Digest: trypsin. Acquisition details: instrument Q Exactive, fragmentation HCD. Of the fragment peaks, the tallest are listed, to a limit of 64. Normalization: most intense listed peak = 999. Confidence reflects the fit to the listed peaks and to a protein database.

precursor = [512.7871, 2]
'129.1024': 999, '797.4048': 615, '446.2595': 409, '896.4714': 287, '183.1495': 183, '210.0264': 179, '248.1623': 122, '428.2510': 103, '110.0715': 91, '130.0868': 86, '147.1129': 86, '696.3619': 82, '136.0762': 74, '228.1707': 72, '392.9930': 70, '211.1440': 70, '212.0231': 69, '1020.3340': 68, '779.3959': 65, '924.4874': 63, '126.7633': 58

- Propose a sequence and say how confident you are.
  KVTSYPTTK
ID confidence: almost certain, 99%
Lower-ranked matches: none found

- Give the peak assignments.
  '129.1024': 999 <y1-H2O>, '797.4048': 615 <y7>, '446.2595': 409 <y4>, '896.4714': 287 <y8>, '183.1495': 183 <?>, '210.0264': 179 <?>, '248.1623': 122 <y2>, '428.2510': 103 <y4-H2O>, '110.0715': 91 <?>, '130.0868': 86 <y1-NH3>, '147.1129': 86 <y1>, '696.3619': 82 <y6>, '136.0762': 74 <imm. Y>, '228.1707': 72 <b2>, '392.9930': 70 <?>, '211.1440': 70 <b2-NH3>, '212.0231': 69 <?>, '1020.3340': 68 <?>, '779.3959': 65 <y7-H2O>, '924.4874': 63 <?>, '126.7633': 58 <?>

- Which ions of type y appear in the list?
  y1, y2, y4, y6, y7 and y8.

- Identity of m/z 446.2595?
  The peak at m/z 446.2595 is the ion y4, which here means the last 4 residues (PTTK), charge 1+.

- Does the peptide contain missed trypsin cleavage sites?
  Missed after K1; count 1.